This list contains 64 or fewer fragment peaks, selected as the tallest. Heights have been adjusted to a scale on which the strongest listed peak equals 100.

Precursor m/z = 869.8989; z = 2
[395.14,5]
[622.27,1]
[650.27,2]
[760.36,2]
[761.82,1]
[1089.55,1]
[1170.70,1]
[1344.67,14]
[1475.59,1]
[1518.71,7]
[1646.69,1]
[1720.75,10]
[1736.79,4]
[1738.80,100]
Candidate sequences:
* YGC[Propionamide]PSASDEQVIEAAK - 0.40
Neutral mass: 1737.783 Da
Peak labels: b3 395.14 | a6 622.27 | b6 650.27 | y10 1089.55 | y13 1344.67 | y14 1518.71 | p 1738.80

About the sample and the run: Organism(s): Phytophthora nicotianae. The sample: material: zoospore flagella membrane fraction; time: zoospore stage; medium: V8 liquid medium, then 2% water agar for 7 days, zoospores released in water; extract: membrane-enriched (Mem-PER), SDS-PAGE gel band in-gel tryptic digest. The protein sample was treated with trypsin for digestion. MS instrument: timsTOF Pro.